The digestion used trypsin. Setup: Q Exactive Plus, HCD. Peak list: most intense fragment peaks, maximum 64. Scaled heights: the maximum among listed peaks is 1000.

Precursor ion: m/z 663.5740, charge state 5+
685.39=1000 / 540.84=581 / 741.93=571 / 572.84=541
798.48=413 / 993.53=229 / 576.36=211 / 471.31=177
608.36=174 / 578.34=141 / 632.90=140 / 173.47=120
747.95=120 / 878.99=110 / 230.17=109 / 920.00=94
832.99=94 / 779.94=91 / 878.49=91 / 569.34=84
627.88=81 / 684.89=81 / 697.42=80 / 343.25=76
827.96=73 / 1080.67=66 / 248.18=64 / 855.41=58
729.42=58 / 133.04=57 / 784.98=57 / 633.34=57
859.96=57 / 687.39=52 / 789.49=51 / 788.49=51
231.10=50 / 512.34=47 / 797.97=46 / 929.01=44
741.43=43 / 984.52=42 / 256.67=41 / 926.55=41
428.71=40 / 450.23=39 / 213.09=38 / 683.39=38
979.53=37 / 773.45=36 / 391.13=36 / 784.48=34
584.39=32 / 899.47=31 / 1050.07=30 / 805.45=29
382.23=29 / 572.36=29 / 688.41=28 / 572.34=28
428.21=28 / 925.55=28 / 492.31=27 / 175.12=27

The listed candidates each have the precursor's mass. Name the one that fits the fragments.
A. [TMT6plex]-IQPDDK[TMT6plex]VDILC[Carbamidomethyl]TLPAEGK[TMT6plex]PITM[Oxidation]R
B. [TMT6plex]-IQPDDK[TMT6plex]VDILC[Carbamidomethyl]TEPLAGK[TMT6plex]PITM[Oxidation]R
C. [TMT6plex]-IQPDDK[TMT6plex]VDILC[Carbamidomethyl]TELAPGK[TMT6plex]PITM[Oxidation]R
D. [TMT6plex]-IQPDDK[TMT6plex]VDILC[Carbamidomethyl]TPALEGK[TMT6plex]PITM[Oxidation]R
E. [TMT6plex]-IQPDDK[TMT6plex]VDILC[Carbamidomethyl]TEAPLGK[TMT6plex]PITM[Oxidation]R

C, that is, [TMT6plex]-IQPDDK[TMT6plex]VDILC[Carbamidomethyl]TELAPGK[TMT6plex]PITM[Oxidation]R. Matched b and y ion counts: 16 for A, 17 for B, 20 for C, 16 for D and 17 for E.

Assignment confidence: 99%
Ions assigned: b8++ (685.39) | y8-CH4SO++ (540.84) | b9++ (741.93) | y8++ (572.84) | b10++ (798.48) | b13++ (993.53) | y9-CH4SO++ (576.36) | b2 (471.31) | y9++ (608.36) | b6++ (578.34) | y12-CH4SO++ (747.95) | b11++ M+1 (878.99) | whole tag (230.17) | b12-H2O++ (920.00) | y12++ (779.94) | b11++ (878.49) | b6-H2O++ (569.34) | b7++ (627.88) | y11-CH4SO++ (697.42) | b1 (343.25) | y13-CH4SO++ (827.96) | y8-CH4SO (1080.67) | y11++ (729.42) | imm(C(cam)) (133.04) | y5 (633.34) | y13++ (859.96) | int. DDK[TMT6plex]V (687.39) | int. TE (231.10) | int. PGK[TMT6plex] (512.34) | b12++ (929.01) | b13-H2O++ (984.52) | int. PD (213.09) | b4 (683.39) | int. C[Carbamidomethyl]TE (391.13) | int. PDDK[TMT6plex]VD (899.47) | b14++ (1050.07) | y8+++ (382.23) | int. DK[TMT6plex]V (572.36) | y1 (175.12)